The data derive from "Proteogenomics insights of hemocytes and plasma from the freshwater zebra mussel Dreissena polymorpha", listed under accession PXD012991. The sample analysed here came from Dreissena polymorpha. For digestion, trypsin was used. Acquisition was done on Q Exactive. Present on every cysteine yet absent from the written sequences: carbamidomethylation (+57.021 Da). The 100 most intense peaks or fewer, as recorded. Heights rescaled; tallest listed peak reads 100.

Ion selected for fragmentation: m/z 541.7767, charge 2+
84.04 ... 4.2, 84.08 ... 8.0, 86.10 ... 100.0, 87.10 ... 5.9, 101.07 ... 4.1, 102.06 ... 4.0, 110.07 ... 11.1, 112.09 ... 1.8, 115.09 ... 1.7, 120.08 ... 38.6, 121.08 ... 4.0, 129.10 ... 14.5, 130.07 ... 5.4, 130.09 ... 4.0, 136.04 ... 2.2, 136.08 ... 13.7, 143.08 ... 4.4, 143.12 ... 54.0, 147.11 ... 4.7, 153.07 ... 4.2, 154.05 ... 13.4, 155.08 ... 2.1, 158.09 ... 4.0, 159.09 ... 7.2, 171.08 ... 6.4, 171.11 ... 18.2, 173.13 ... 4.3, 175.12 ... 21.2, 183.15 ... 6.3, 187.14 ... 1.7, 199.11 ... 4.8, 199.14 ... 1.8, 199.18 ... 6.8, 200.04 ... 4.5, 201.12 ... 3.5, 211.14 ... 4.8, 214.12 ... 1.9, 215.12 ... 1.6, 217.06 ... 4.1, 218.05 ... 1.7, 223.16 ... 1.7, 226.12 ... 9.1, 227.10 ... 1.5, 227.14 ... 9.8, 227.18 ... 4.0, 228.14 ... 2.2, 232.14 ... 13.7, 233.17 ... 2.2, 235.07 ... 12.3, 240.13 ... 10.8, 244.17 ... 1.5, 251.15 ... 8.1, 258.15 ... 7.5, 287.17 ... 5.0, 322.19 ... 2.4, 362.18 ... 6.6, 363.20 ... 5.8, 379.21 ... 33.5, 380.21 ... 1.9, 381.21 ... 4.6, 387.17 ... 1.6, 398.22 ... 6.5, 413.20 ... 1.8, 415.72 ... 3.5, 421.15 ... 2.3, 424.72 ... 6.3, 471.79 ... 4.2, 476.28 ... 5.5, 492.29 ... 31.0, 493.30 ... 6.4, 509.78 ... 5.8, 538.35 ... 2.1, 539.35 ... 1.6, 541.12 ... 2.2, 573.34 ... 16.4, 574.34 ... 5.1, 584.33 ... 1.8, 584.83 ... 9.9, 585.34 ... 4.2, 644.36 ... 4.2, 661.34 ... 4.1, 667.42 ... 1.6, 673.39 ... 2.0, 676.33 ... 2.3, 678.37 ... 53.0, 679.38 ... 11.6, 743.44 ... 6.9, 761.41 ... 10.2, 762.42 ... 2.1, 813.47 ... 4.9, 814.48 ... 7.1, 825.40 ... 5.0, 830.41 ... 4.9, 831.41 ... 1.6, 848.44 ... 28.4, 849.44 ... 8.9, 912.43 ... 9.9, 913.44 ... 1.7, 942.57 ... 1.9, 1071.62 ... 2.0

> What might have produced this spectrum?
- GLSM[+15.9949]WLFGR, probability 99%

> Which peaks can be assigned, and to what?
Imm-L/I 86.10, Imm-L/I iso1 87.10, Imm-R-17 112.09, Imm-F 120.08, Imm-F iso1 121.08, a2 143.12, y1-17 158.09, Imm-W 159.09, b2 171.11, internal LS-28 173.13, y1 175.12, internal LS 201.12, y2-17 215.12, internal SM[+15.9949]-18 217.06, y2 232.14, internal SM[+15.9949] 235.07, b3-18 240.13, b3 258.15, y3-17 362.18, y3 379.21, y3 iso1 380.21, b4-18 387.17, internal SM[+15.9949]W 421.15, y4 492.29, y4 iso1 493.30, parent-64(2+) 509.78, y5-17 661.34, y5 678.37, y5 iso1 679.38, y6-64 761.41, y6 825.40, y7-64 848.44, y7-64 iso1 849.44, y7 912.43, y7 iso1 913.44

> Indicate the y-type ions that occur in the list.
y1, y2, y3, y4, y5, y6 and y7.

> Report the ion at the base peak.
m/z 86.10 is identified as Imm-L/I, representing the immonium ion of leucine or isoleucine.

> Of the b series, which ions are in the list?
b2 and b3.